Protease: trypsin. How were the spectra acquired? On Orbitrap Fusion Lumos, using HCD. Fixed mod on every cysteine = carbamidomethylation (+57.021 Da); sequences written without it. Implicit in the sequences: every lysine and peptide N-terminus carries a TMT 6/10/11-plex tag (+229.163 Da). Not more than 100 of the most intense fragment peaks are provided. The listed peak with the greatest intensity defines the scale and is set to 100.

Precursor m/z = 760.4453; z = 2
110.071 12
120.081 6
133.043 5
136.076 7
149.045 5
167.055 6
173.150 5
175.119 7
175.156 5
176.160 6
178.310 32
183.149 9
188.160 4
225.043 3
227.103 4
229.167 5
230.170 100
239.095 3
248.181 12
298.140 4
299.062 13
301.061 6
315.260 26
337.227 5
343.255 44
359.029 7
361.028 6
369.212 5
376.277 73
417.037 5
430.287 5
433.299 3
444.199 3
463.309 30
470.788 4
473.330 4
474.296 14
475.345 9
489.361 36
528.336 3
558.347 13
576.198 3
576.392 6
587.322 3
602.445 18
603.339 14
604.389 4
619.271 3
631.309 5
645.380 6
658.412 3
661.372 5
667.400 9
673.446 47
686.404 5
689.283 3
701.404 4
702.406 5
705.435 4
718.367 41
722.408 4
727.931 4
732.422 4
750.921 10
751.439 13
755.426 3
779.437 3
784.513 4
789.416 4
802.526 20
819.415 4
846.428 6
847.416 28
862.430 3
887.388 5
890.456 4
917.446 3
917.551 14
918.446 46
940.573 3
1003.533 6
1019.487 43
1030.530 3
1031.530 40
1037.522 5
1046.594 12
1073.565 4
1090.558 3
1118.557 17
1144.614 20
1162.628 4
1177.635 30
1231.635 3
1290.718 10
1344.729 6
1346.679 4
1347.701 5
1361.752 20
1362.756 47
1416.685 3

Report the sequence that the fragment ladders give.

With a charge of 2+, the precursor at m/z 760.4453 amounts to 1518.876 Da as a neutral molecule.

In the y series, reading runs from the C-terminus and begins at water plus a proton (19.018):
y1 376.277: +357.259 = K(+229.16)
y2 489.361: +113.084 = L/I
y3 602.445: +113.084 = L/I
y5 802.526: +200.081 = perhaps A + E (order unknown)
y6 917.551: +115.025 = D
y7 1046.594: +129.043 = E
y8 1177.635: +131.041 = M
MH+ - last y ion: 342.25 = L/I with the terminal +229.16

b series (read from the N-terminus; start 1.007, a proton):
b1 343.255: +342.248 = L/I with the terminal +229.16
b2 474.296: +131.041 = M
b3 603.339: +129.043 = E
b4 718.367: +115.028 = D
b5 847.416: +129.049 = E
b6 918.446: +71.030 = A
b7 1031.530: +113.084 = L/I
b8 1144.614: +113.084 = L/I
How far from the last b ion to MH+ minus water? 357.26 = K(+229.16)

The peptide that matches is IMEDEAIIK, with a calculated mass of 1518.873 Da. The masses do not tell L from I, so that choice is not read from the ladders.

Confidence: secure, 99%
Fragment ions: 376.28 (y1 +K) | 489.36 (y2 +I) | 602.45 (y3 +I) | 802.53 (y5 +EA) | 917.55 (y6 +D) | 1046.59 (y7 +E) | 1177.64 (y8 +M) | 343.26 (b1 +I) | 474.30 (b2 +M) | 603.34 (b3 +E) | 718.37 (b4 +D) | 847.42 (b5 +E) | 918.45 (b6 +A) | 1031.53 (b7 +I) | 1144.61 (b8 +I) | 784.51 (y5-H2O) | 315.26 (a1) | 819.42 (a5) | 890.46 (a6) | 1003.53 (a7) | 751.44 (precursor-H2O++) | 230.17 (whole tag)